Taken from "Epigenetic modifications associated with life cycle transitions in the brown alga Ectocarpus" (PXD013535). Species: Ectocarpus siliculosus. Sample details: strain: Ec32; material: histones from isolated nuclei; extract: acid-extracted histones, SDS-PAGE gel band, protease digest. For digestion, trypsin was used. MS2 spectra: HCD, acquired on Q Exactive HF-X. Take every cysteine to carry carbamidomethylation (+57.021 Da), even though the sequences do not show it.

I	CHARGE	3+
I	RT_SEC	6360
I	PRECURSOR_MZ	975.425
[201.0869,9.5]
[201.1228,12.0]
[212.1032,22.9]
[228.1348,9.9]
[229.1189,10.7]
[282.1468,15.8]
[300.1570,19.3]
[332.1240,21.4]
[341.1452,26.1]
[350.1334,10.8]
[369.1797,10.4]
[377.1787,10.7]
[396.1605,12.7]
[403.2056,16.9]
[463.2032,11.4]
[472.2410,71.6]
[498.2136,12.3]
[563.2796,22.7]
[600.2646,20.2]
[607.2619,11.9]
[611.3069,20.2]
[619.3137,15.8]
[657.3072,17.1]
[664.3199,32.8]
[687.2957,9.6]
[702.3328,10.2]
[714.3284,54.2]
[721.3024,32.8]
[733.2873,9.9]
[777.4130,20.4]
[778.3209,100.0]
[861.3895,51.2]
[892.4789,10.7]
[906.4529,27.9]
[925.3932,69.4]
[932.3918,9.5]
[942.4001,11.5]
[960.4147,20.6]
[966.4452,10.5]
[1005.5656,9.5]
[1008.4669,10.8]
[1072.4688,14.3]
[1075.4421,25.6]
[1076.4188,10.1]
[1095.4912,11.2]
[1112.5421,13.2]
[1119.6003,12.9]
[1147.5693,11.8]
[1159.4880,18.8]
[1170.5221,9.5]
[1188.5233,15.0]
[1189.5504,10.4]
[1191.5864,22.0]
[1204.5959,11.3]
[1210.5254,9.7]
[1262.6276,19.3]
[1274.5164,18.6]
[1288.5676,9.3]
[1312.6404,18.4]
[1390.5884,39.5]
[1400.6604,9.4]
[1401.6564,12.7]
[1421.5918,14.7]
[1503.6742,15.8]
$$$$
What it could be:
* GGGGGGAGFDQVDLSDIFDSFFGGGGM[Oxidation]GGGGR [90%]
Modified residues: oxidation on M27
Elemental formula: C124H178N36O45S
Monoisotopic mass: 2923.2467 Da
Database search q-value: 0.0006
Source protein: Heat shock protein 40 (Hsp, D8LFN1)
Measured neutral mass: 2923.253 Da
Residues whose order the peaks leave open: G1-D10, Q11-V12, S15-D16, G26-M27, G28-R32
Assigned peaks:
ion	m/z
internal-FDS-H2O	332.12
internal-FDS	350.13
b7-H2O	396.16
y5	403.21
y11²⁺	463.20
y7	607.26
y9-CH4SO	657.31
y10-CH4SO	714.33
y9	721.30
b10	733.29
y10	778.32
y11-CH4SO	861.39
y11	925.39
b12-H2O	942.40
b12	960.41
y12-CH4SO	1008.47
y12	1072.47
b13	1075.44
y13-CH4SO	1095.49
y13	1159.49
b14-H2O	1170.52
b14	1188.52
y14-CH4SO	1210.53
y14	1274.52
b16	1390.59
y15	1421.59
b17	1503.67